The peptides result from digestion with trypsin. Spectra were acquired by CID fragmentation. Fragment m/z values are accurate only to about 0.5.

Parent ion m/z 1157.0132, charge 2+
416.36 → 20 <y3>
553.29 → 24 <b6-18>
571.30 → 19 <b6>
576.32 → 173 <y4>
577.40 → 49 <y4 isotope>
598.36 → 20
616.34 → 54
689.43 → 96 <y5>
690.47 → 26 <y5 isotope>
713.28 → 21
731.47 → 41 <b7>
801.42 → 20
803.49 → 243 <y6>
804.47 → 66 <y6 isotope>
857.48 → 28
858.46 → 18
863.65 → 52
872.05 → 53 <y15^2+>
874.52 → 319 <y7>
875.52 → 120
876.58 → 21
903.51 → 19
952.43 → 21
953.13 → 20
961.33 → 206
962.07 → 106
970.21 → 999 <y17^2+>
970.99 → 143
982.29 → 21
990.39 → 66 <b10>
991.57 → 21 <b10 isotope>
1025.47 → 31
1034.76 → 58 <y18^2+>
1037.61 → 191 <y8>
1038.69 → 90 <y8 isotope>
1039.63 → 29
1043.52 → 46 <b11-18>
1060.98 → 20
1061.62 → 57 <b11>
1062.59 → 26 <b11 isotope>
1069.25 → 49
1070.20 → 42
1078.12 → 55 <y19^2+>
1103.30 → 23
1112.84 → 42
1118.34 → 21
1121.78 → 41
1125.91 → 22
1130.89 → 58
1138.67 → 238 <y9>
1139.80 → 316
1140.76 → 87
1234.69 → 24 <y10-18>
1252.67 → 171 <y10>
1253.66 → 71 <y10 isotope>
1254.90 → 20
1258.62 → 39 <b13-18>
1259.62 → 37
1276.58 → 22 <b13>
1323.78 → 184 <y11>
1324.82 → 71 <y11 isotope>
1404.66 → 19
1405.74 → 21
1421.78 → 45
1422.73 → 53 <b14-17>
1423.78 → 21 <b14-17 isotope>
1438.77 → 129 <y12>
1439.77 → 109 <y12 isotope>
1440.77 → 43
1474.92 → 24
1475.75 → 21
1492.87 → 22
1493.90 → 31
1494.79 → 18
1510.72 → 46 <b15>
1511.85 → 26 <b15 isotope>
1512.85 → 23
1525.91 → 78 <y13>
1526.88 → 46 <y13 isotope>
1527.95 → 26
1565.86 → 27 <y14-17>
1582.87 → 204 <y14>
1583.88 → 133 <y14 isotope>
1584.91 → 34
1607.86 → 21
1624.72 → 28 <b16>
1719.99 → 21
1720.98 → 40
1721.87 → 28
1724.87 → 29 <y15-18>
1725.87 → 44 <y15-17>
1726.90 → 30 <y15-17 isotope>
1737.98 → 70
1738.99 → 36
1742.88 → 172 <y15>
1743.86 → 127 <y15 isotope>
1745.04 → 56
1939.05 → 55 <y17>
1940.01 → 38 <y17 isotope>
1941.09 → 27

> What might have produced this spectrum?
1. ASSEPVC[Carbamidomethyl]GSDANTYANLC[Carbamidomethyl]QLR - 99%

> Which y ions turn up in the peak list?
y3, y4, y5, y6, y7, y8, y9, y10, y11, y12, y13, y14, y15, y17, y18 and y19.